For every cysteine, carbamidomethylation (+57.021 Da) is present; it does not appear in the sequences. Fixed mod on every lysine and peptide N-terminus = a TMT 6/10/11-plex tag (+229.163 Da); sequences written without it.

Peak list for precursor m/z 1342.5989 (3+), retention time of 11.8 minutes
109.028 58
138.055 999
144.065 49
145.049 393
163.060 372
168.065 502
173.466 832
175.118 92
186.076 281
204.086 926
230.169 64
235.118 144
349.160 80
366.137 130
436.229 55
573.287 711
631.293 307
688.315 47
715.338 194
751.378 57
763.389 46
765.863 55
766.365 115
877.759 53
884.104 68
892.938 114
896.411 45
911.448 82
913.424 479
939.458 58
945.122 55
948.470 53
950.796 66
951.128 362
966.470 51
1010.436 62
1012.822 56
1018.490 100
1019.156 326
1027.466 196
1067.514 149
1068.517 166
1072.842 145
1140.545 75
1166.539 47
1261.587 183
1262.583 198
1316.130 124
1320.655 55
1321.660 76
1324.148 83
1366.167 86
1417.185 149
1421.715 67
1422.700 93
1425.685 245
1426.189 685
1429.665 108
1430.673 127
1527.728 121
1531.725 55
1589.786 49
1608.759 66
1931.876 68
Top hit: GN(+1378.48)FTNTPGVTPAPHNPQDHFNR, strong, 90%
PTMs: an N-glycan of composition HexNAc2Hex6 on N2 | Monoisotopic mass: 4024.7647 Da | Precursor mass error: +2.5 ppm | Source protein: Uncharacterized protein (CTHT_0064040, G0SEK2) | Residues: 54-75 | Species: Chaetomium thermophilum | Measured neutral mass: 4024.775 Da
Peak annotations: 138.055: HexNAc fragment oxonium | 204.086: HexNAc oxonium | 573.287: y4 | 1426.189: Y1++ 13C | 168.065: HexNAc-2H2O oxonium | 913.424: y7 | 631.293: y10++ | 186.076: HexNAc-H2O oxonium | 1425.685: Y1++ | 1262.583: y10 13C | 1027.466: y8 | 715.338: y12++ | 1261.587: y10 | 235.118: int(PH) | 366.137: HexHexNAc oxonium | 1430.673: y12 13C | 1429.665: y12 | 1018.490: Y2+++ | 175.118: y1 | 1324.148: Y0++ | 349.160: int(PHN) | 950.796: Y1+++ | 230.169: cleaved tag | 1010.436: y8-NH3 | 436.229: y3 | 765.863: y13++ | 144.065: HexNAc fragment oxonium | 688.315: y5 | 763.389: b5

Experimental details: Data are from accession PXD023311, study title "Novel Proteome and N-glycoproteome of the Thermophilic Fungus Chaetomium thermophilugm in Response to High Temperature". The origin of the sample is Thermochaetoides thermophila. Experimental condition: strain: CGMCC 3.17990; material: mycelium; medium: CCM medium; time: 3 days growth; temperature: 30, 50 and 55 °C mixed in one TMT set; fraction: 5. Protease used: trypsin. Peptides were fragmented with HCD and the spectra were recorded on Q Exactive Plus.